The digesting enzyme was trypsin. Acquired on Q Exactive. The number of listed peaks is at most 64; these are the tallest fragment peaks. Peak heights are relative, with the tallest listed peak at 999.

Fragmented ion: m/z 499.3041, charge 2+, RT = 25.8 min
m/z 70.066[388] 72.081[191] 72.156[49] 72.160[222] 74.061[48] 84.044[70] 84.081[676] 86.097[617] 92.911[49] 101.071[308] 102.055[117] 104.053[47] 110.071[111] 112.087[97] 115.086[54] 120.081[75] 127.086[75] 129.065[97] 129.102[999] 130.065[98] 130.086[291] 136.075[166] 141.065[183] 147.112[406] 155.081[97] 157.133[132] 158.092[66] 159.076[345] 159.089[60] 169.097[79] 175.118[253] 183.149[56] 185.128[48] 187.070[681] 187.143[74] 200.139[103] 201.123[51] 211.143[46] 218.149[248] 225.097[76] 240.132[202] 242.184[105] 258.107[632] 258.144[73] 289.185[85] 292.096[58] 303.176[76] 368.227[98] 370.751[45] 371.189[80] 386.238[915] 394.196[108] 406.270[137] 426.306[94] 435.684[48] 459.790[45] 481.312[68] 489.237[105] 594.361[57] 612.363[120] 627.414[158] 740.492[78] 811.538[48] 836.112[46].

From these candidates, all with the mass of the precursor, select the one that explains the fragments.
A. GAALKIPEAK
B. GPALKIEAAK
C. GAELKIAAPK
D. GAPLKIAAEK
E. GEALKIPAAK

Option E, GEALKIPAAK. Count of matched b and y ions: 3 for A, 4 for B, 9 for C, 2 for D and 13 for E.

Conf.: 99%
Interpreted peaks:
70.066	Imm-P
84.044	Imm-E-H2O
84.081	Imm-K-NH3
86.097	Imm-L/I
102.055	Imm-E
129.102	y1-H2O
130.086	y1-NH3
147.112	y1
157.133	int AL-CO
159.076	a2
169.097	int PA
183.149	int IP-CO
185.128	int AL
187.070	b2
200.139	y2-H2O
201.123	y2-NH3
211.143	int IP
218.149	y2
240.132	int PAA
242.184	int LK
258.107	b3
289.185	y3
368.227	y4-H2O
370.751	y7++
371.189	b4
386.238	y4
406.270	y8++
426.306	int ALKI
594.361	b6-H2O
612.363	b6
627.414	y6
740.492	y7
811.538	y8